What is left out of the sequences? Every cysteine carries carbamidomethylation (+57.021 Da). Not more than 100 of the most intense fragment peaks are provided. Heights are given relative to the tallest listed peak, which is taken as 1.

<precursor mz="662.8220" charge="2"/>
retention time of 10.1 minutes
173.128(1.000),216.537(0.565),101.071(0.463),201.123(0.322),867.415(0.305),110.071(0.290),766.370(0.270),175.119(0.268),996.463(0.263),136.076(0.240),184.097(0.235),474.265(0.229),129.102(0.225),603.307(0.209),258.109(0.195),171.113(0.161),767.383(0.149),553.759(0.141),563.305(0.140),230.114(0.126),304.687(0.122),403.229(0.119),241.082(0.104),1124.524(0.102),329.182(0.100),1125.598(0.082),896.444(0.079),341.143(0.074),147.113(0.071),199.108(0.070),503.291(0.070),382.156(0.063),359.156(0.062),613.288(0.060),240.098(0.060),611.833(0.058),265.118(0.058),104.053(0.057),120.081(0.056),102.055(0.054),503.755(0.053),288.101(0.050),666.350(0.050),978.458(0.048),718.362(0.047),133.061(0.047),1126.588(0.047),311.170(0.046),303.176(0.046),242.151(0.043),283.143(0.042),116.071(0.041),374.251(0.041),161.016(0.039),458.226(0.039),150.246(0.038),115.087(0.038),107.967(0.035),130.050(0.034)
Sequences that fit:
1. SLQETYEAK(+100.02)R, 0.90
Molecular formula: C56H89N15O22 | Theoretical neutral mass: 1323.6307 Da | Error: -0.9 ppm | Intensity explained: 59% | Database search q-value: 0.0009 | Peptide ends: one end was not made by the enzyme
Ion assignments: {"y(1)": 175.12, "y(2)": 403.23, "y(3)": 474.27, "y(4)": 603.31, "y(5)": 766.37, "y(6)": 867.42, "y(7)": 996.46, "y(8)": 1124.52, "b(2)": 201.12, "b(3)": 329.18, "b(4)": 458.23, "y(7)-18": 978.46, "y(8)-18^2+": 553.76, "b(3)-18": 311.17, "a(2)": 173.13, "int(QE-28)": 230.11, "int(QE-18)": 240.10, "int(LQ)": 242.15, "int(QE)": 258.11, "int(TY)": 265.12, "int(QET-18)": 341.14, "int(QET)": 359.16, "Q immonium": 101.07, "E immonium": 102.06, "Y immonium": 136.08}

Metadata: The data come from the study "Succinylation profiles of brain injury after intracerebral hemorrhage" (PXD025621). The sample was prepared from Mus musculus. Sample conditions: strain: C57BL/6; material: brain tissue; treatment: sham (saline injection); time: 3 days after surgery; extract: succinyllysine-enriched peptides. Protein cleavage by trypsin. Instrument: Q Exactive HF, HCD.